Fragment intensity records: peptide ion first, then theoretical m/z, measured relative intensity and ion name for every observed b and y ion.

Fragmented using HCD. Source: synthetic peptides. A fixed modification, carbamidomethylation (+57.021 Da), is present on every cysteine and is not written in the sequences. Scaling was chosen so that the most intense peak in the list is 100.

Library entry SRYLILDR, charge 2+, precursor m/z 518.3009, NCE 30
(175.119, 100) [y1]
(244.140, 13) [b2]
(290.146, 7) [y2]
(403.230, 11) [y3]
(407.204, 3) [b3]
(431.245, 2) [b7(2+)]
(474.785, 4) [y7(2+)]
(516.314, 16) [y4]
(520.288, 9) [b4]
(629.398, 18) [y5]
(633.372, 21) [b5]
(746.456, 19) [b6]
(792.461, 46) [y6]
(861.483, 100) [b7]

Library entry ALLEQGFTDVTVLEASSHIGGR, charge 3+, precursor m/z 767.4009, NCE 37
(175.119, 22) [y1]
(185.128, 90) [b2]
(232.140, 6) [y2]
(289.162, 34) [y3]
(298.213, 26) [b3]
(402.246, 18) [y4]
(427.255, 10) [b4]
(513.770, 9) [y10(2+)]
(539.305, 15) [y5]
(555.314, 4) [b5]
(563.304, 6) [y11(2+)]
(613.828, 5) [y12(2+)]
(626.337, 17) [y6]
(663.362, 4) [y13(2+)]
(713.369, 39) [y7]
(771.400, 6) [y15(2+)]
(784.406, 69) [y8]
(873.444, 5) [y17(2+)]
(913.449, 82) [y9]
(1026.533, 100) [y10]
(1125.601, 41) [y11]
(1226.649, 72) [y12]
(1325.717, 14) [y13]
(1440.744, 13) [y14]
(1541.792, 15) [y15]

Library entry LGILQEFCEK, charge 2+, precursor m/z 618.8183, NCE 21
(147.113, 14) [y1]
(171.113, 100) [b2]
(276.155, 4) [y2]
(284.197, 43) [b3]
(397.281, 16) [b4]
(436.186, 10) [y3]
(477.223, 12) [y7(2+)]
(525.340, 14) [b5]
(533.766, 14) [y8(2+)]
(583.254, 19) [y4]
(712.297, 29) [y5]
(840.356, 56) [y6]
(953.440, 42) [y7]
(1123.545, 9) [y9]

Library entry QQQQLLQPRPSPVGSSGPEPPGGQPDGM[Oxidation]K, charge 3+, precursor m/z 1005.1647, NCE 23
(257.124, 41) [b2]
(351.170, 31) [y3]
(385.183, 26) [b3]
(500.232, 100) [y10(2+)]
(513.242, 10) [b4]
(563.249, 49) [y5]
(613.280, 21) [y12(2+)]
(626.326, 14) [b5]
(641.790, 11) [y13(2+)]
(739.410, 24) [b6]
(748.329, 38) [y7]
(750.918, 6) [b13(2+)]
(757.333, 10) [y16(2+)]
(805.351, 5) [y8]
(855.394, 8) [y18(2+)]
(867.468, 27) [b7]
(894.971, 7) [b17(2+)]
(902.404, 15) [y9]
(947.436, 19) [y20(2+)]
(1008.019, 28) [b19(2+)]
(1074.013, 83) [y22(2+)]
(1138.042, 26) [y23(2+)]
(1194.584, 27) [y24(2+)]
(1225.552, 9) [y12]
(1226.122, 8) [b24(2+)]
(1251.126, 12) [y25(2+)]
(1282.573, 10) [y13]

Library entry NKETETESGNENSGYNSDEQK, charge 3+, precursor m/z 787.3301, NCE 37
(147.113, 25) [y1]
(243.145, 11) [b2]
(275.171, 42) [y2]
(404.214, 25) [y3]
(473.235, 44) [b4]
(519.241, 28) [y4]
(602.278, 18) [b5]
(606.273, 75) [y5]
(720.316, 100) [y6]
(832.368, 14) [b7]
(883.379, 39) [y7]
(940.401, 69) [y8]
(976.422, 8) [b9]
(1027.433, 49) [y9]
(1090.465, 14) [b10]
(1141.476, 21) [y10]
(1219.507, 7) [b11]

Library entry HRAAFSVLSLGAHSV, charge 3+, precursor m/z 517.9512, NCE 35
(205.118, 3) [y2]
(218.624, 2) [b4(2+)]
(292.159, 12) [b5(2+)]
(292.164, 12) [y6(2+)]
(294.167, 3) [b2]
(335.675, 34) [b6(2+)]
(335.680, 34) [y7(2+)]
(342.177, 38) [y3]
(385.209, 21) [b7(2+)]
(413.214, 8) [y4]
(436.242, 9) [b4]
(441.751, 4) [b8(2+)]
(441.756, 4) [y9(2+)]
(470.236, 36) [y5]
(485.267, 4) [b9(2+)]
(485.272, 4) [y10(2+)]
(583.310, 28) [b5]
(583.320, 28) [y6]
(670.342, 100) [b6]
(670.352, 100) [y7]
(769.410, 64) [b7]
(783.436, 17) [y8]
(882.494, 9) [b8]
(882.504, 9) [y9]
(969.526, 3) [b9]

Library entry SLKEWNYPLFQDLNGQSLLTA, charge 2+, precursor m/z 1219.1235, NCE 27
(191.103, 7) [y2]
(201.123, 5) [b2]
(304.187, 13) [y3]
(329.218, 4) [b3]
(458.261, 18) [b4]
(644.340, 15) [b5]
(758.383, 14) [b6]
(903.446, 17) [b15(2+)]
(921.446, 100) [b7]
(1010.992, 5) [b17(2+)]
(1031.537, 6) [y10]
(1131.583, 23) [b9]
(1175.608, 17) [y20(2+)]
(1278.652, 22) [b10]
(1406.710, 8) [b11]
(1516.801, 5) [y14]

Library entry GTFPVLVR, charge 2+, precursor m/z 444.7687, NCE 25
(159.076, 6) [b2]
(175.119, 3) [y1]
(243.674, 1) [y4(2+)]
(274.187, 2) [y2]
(292.200, 77) [y5(2+)]
(306.145, 1) [b3]
(365.734, 36) [y6(2+)]
(387.271, 10) [y3]
(403.198, 1) [b4]
(416.258, 1) [y7(2+)]
(486.340, 12) [y4]
(502.266, 1) [b5]
(583.393, 100) [y5]
(615.350, 1) [b6]
(714.419, 1) [b7]
(730.461, 13) [y6]

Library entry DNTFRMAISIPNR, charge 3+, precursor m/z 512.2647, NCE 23
(175.119, 5) [y1]
(193.611, 6) [y3(2+)]
(230.077, 6) [b2]
(250.153, 3) [y4(2+)]
(386.215, 100) [y3]
(418.690, 14) [b7(2+)]
(475.232, 11) [b8(2+)]
(499.299, 13) [y4]
(518.748, 4) [b9(2+)]
(529.300, 6) [y9(2+)]
(586.331, 64) [y5]
(602.835, 18) [y10(2+)]
(653.358, 45) [y11(2+)]
(699.415, 14) [y6]
(836.372, 23) [b7]
(949.456, 5) [b8]
(1036.488, 15) [b9]

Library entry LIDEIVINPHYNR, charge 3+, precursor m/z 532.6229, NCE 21
(175.119, 1) [y1]
(227.175, 25) [b2]
(289.162, 1) [y2]
(295.146, 1) [y4(2+)]
(342.202, 5) [b3]
(343.672, 2) [y5(2+)]
(400.694, 3) [y6(2+)]
(452.225, 1) [y3]
(457.236, 11) [y7(2+)]
(471.245, 4) [b4]
(506.770, 17) [y8(2+)]
(563.312, 13) [y9(2+)]
(572.822, 1) [b10(2+)]
(584.329, 2) [b5]
(589.284, 1) [y4]
(627.833, 9) [y10(2+)]
(683.397, 1) [b6]
(685.347, 100) [y11(2+)]
(686.337, 7) [y5]
(741.889, 6) [y12(2+)]
(796.482, 1) [b7]
(800.380, 3) [y6]
(910.524, 1) [b8]
(913.464, 2) [y7]
(1012.532, 1) [y8]
(1125.616, 1) [y9]

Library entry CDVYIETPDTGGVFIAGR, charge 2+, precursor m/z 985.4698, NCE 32
(175.119, 3) [y1]
(232.140, 4) [y2]
(276.065, 41) [b2]
(303.178, 9) [y3]
(375.133, 83) [b3]
(416.262, 4) [y4]
(538.197, 27) [b4]
(545.288, 2) [y11(2+)]
(563.330, 7) [y5]
(595.812, 1) [y12(2+)]
(651.281, 6) [b5]
(662.398, 1) [y6]
(719.420, 2) [y7]
(776.441, 7) [y8]
(780.323, 3) [b6]
(877.489, 33) [y9]
(881.371, 2) [b7]
(992.516, 5) [y10]
(1089.569, 100) [y11]
(1190.616, 45) [y12]
(1319.659, 58) [y13]
(1432.743, 28) [y14]
(1595.806, 12) [y15]

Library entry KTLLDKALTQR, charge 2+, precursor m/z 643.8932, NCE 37
(175.119, 85) [y1]
(230.150, 6) [b2]
(343.234, 8) [b3]
(404.225, 14) [y3]
(416.238, 9) [y7(2+)]
(456.318, 8) [b4]
(472.780, 13) [y8(2+)]
(517.309, 19) [y4]
(529.322, 19) [y9(2+)]
(571.345, 14) [b5]
(579.846, 17) [y10(2+)]
(588.346, 47) [y5]
(716.441, 83) [y6]
(831.468, 100) [y7]
(944.552, 70) [y8]
(1057.636, 43) [y9]
(1158.684, 40) [y10]

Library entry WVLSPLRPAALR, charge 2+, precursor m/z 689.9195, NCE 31
(175.119, 100) [y1]
(286.155, 68) [b2]
(359.240, 3) [y3]
(399.239, 15) [b3]
(447.288, 11) [y8(2+)]
(486.271, 10) [b4]
(490.804, 12) [y9(2+)]
(527.330, 26) [y5]
(547.346, 16) [y10(2+)]
(583.324, 6) [b5]
(596.880, 10) [y11(2+)]
(852.509, 10) [b7]
(893.568, 9) [y8]
(1020.599, 5) [b9]
(1091.636, 8) [b10]
(1093.684, 6) [y10]
(1204.720, 44) [b11]

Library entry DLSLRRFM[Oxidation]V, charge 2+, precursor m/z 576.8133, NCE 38
(118.086, 22) [y1]
(229.118, 100) [b2]
(265.122, 9) [y2]
(316.150, 45) [b3]
(371.222, 74) [b6(2+)]
(444.756, 16) [b7(2+)]
(518.274, 33) [b8(2+)]
(519.300, 40) [y8(2+)]
(568.291, 17) [y4]
(585.336, 12) [b5]